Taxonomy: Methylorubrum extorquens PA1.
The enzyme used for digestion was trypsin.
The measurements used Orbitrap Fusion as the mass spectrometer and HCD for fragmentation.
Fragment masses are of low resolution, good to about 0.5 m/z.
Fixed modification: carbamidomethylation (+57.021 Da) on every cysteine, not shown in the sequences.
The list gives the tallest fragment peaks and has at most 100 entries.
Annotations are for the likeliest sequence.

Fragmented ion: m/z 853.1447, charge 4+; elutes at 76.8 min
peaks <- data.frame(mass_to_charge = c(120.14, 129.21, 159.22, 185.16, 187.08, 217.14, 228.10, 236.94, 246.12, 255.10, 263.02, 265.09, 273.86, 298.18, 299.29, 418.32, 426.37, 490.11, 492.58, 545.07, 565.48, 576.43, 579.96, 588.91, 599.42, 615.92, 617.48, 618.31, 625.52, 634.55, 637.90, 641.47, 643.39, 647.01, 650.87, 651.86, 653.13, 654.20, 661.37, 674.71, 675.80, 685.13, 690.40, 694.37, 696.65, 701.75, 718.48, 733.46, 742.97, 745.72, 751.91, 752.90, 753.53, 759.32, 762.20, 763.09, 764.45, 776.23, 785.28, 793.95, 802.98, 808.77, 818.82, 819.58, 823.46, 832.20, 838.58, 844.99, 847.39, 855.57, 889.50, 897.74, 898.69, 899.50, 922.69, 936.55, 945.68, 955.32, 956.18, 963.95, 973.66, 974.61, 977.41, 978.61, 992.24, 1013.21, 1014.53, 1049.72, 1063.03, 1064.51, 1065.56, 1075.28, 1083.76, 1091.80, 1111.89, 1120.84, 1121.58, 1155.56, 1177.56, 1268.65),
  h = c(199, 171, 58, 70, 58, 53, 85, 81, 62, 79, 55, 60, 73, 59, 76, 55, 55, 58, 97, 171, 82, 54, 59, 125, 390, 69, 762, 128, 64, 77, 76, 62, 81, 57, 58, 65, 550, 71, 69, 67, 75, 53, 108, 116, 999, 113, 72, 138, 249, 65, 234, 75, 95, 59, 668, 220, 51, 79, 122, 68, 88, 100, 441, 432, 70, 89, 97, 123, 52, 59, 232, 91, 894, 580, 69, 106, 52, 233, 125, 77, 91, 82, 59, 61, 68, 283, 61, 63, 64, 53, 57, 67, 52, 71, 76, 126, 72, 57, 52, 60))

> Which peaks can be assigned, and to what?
{"y4+": 545.07, "y7+ +SKE": 889.50, "y10++ +GET": 588.91, "y11++ +G": 617.48, "y12++ +A": 653.13, "y13++ +S": 696.65, "y14++ +M": 762.20, "y15++ +L": 818.82, "y16++ +C": 898.69, "y16+++": 599.42, "y17++ +I": 955.32, "y19++ +TD": 1063.03, "y20++ +D": 1120.84, "b2+ +VK": 228.10, "b8+": 936.55, "b11++ +FSD": 643.39, "y2-NH3+": 255.10, "b9-H2O+": 1065.56, "b11-NH3+": 1268.65, "imm F": 120.14, "imm W": 159.22}

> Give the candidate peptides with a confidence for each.
1. VKTLDTYDFSDTDICLMSAGGETSKEWSPR: 99%

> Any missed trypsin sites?
2; cleavage was missed after K2 and K25.

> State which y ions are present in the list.
y4, y7, y10, y11, y12, y13, y14, y15, y16, y17, y19 and y20.

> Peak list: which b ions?
b2, b8 and b11.